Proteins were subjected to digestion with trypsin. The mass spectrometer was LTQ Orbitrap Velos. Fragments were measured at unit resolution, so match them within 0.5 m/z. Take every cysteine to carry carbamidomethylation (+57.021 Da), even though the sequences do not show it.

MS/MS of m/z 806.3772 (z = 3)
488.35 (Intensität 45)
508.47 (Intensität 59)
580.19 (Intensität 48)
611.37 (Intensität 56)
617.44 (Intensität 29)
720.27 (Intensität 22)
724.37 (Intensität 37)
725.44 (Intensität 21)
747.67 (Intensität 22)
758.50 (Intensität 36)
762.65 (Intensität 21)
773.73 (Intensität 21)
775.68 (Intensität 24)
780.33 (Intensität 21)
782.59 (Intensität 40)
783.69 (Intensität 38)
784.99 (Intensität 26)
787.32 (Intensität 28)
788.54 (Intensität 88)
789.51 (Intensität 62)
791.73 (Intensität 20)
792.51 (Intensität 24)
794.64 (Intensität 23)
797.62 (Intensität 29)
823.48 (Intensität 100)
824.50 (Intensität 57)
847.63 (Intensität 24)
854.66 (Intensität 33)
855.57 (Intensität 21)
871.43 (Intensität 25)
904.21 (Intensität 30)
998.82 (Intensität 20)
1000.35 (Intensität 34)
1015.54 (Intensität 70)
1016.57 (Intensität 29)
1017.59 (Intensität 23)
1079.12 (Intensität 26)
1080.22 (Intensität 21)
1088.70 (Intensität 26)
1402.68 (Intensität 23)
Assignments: y4 at 488.35 | y5 +E at 617.44 | y8 +PDW at 1015.54 | y8^2 at 508.47 | y12^2 at 747.67 | y14^2 +VT at 847.63 | y15^2 +L at 904.21 | b6 at 611.37 | b7 +L at 724.37 | b8 +V at 823.48 | b13 at 1402.68 | y19-H2O^2 at 1079.12 | b7+i at 725.44 | b8+i at 824.50 | y8+i at 1016.57
Putative peptide: IEPGDVLVTDM[Oxidation]TDPDWEPIMK
Probability correct: 90%
Mods: oxidation on M11 | Elemental formula: C106H165N23O37S2 | Precursor error: -3.3 ppm | Explained intensity: 45% | Backbone bonds with an ion: 7 of 20 | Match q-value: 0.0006